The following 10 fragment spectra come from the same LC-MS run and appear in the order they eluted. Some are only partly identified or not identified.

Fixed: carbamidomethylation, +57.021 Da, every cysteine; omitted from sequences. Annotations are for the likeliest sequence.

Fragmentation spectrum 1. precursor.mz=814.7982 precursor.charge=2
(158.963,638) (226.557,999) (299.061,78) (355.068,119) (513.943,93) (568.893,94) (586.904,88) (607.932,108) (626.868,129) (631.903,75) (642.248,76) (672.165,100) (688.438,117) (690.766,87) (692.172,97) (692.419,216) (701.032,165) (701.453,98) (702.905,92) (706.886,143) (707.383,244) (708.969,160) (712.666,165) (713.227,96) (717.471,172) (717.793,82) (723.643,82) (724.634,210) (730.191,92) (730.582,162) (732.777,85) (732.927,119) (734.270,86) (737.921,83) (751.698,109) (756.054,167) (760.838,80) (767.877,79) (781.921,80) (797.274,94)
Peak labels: no ion series assigned
Putative IDs: unassigned
Measured neutral mass: 1627.582 Da

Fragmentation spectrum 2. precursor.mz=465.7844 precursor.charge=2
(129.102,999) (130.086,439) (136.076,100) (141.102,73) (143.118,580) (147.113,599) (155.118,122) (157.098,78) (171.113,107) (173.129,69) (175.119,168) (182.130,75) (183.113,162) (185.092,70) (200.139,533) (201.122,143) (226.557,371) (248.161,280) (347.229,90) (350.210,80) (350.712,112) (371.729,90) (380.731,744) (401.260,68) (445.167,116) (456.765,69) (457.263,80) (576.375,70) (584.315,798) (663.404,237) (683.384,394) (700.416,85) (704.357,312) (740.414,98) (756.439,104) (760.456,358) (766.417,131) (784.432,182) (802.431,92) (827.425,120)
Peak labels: y1-18 (129.102), y1-17 (130.086), a2 (143.118), y1 (147.113), b2 (171.113), y2 (248.161), y7-18^2 (371.729), y7^2 (380.731), y5 (576.375), y6 (663.404), y7 (760.456)
Putative IDs:
  GIPSSKLTK | good
Formula: C41H75N11O13
Theoretical neutral mass: 929.5546 Da
Precursor error: -0.4 ppm
Species: Fervidobacterium pennivorans
Measured neutral mass: 929.554 Da
Likely also present: GGVRVDVTK, 2+, precursor 465.77. Ions: y3 (347.229), b6 (584.315), b7 (683.384), b8 (784.432)

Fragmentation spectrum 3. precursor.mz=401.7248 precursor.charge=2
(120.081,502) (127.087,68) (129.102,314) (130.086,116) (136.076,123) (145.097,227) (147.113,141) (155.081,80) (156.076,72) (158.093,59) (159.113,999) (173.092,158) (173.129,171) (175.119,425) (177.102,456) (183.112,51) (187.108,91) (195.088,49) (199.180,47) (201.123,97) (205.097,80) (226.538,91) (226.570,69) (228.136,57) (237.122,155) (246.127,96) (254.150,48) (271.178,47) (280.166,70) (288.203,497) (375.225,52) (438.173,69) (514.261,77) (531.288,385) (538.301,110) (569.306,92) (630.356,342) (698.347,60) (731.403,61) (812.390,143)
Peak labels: a2 (145.097), b2-18 (155.081), y1-17 (158.093), b2 (173.092), y1 (175.119), b3-18 (254.150), y2-17 (271.178), y2 (288.203), y4-17 (514.261), y4 (531.288), y5 (630.356), y6 (731.403)
Putative IDs:
  ATVQDLR | good
Formula: C33H59N11O12
Theoretical neutral mass: 801.4345 Da
Precursor error: +0.7 ppm
Species: Fervidobacterium pennivorans
Measured neutral mass: 801.435 Da

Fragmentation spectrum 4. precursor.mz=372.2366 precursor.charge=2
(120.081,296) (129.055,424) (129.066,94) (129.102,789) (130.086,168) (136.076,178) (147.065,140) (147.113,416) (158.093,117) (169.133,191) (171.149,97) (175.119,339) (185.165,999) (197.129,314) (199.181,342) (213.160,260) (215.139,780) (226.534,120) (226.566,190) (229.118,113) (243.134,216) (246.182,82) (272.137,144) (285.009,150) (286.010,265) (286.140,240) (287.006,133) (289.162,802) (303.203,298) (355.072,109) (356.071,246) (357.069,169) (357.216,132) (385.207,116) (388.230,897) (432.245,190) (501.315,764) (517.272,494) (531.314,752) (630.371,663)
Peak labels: y1-18 (129.102), y1-17 (130.086), y1 (147.113), a2 (185.165), b2 (213.160), y2 (246.182), internal VEG (286.140), y3 (303.203), internal VVEG (385.207), y4 (432.245), y5 (531.314)
Putative IDs:
  IVVEGVK | good
Formula: C34H62N8O10
Theoretical neutral mass: 742.4589 Da
Precursor error: -0.3 ppm
Species: Fervidobacterium pennivorans
Measured neutral mass: 742.459 Da

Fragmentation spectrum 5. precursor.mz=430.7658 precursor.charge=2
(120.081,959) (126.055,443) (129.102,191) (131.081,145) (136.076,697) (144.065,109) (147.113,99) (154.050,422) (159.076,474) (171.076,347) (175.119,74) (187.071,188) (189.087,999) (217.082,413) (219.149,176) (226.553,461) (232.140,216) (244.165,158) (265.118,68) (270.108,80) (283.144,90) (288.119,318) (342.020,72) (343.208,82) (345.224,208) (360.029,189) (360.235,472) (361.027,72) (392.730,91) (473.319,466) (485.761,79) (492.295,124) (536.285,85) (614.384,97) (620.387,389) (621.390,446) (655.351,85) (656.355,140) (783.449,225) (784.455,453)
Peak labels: no ion series assigned
Putative IDs: no confident match
Measured neutral mass: 859.517 Da

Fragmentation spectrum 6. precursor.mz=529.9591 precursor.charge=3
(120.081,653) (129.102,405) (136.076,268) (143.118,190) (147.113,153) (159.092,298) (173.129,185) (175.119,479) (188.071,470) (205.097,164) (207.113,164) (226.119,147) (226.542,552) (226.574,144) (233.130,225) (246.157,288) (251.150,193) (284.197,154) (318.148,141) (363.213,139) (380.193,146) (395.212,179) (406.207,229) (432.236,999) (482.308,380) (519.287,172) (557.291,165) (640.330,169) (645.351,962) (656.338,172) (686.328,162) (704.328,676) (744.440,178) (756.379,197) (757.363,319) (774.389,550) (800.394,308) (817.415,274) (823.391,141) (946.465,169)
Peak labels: no ion series assigned
Putative IDs: no peptide assigned
Measured neutral mass: 1586.855 Da
Part of the spectrum fits: M[+15.9949]LKEEGIENVWAR, 3+, precursor 530.94. Ions: y1 (175.119), y2 (246.157), y3 (432.236), y5 (645.351), b6 (704.328), y6 (774.389), b7 (817.415)

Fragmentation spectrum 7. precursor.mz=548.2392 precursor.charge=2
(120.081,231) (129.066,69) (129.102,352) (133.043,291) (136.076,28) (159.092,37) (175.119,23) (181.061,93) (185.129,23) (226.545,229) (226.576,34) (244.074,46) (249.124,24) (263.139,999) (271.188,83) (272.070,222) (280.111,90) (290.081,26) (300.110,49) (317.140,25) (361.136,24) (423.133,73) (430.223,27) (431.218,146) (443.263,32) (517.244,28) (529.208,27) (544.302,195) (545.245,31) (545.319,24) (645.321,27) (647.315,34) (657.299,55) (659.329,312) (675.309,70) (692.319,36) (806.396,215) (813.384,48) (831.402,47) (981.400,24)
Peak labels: no ion series assigned
Putative IDs: no reliable match
Measured neutral mass: 1094.464 Da

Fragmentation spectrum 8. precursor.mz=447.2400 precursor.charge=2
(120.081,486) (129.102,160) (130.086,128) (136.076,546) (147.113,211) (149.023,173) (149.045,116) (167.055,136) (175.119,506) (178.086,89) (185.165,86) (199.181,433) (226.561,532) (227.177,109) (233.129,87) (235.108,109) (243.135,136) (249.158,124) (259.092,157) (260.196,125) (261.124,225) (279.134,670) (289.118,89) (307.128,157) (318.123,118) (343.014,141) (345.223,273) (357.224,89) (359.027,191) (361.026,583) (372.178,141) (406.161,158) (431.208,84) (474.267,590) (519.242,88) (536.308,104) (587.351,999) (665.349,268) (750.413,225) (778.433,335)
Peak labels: no ion series assigned
Putative IDs: no confident match
Measured neutral mass: 892.465 Da

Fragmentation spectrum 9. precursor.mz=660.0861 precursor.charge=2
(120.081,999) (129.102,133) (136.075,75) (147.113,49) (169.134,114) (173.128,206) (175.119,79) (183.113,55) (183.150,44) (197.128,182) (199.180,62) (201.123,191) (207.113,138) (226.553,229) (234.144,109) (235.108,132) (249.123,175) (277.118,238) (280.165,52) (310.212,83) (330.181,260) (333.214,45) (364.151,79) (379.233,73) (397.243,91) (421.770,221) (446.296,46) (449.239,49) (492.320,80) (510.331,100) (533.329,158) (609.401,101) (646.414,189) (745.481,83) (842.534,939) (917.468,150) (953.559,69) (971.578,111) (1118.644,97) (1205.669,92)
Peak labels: no ion series assigned
Putative IDs: unidentified
Measured neutral mass: 1318.158 Da
Part of the spectrum fits: LSFEPVISLVSK, 2+, precursor 659.88. Ions: y1 (147.113), b2 (201.123), y2 (234.144), y3 (333.214), y4 (446.296), y5 (533.329), y6 (646.414), y7 (745.481), y8 (842.534), y9 (971.578), y10 (1118.644)

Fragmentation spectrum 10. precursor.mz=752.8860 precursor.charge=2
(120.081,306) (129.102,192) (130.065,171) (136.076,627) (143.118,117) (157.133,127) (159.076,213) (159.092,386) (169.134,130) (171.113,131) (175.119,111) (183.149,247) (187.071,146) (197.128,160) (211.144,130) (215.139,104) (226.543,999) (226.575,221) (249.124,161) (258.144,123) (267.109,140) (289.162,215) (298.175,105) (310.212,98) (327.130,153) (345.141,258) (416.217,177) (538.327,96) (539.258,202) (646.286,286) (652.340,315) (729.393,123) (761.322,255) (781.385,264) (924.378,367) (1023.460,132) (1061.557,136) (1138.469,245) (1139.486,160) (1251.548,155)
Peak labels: no ion series assigned
Putative IDs: unidentified
Measured neutral mass: 1503.757 Da

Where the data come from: Species: Fervidobacterium pennivorans DSM 9078. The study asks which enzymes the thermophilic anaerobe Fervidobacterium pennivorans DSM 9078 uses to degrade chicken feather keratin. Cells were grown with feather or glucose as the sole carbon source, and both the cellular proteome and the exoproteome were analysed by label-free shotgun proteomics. Sample details: strain: DSM 9078; genome: CP003260. Proteolysis was carried out with trypsin. The data come from Orbitrap Exploris 480.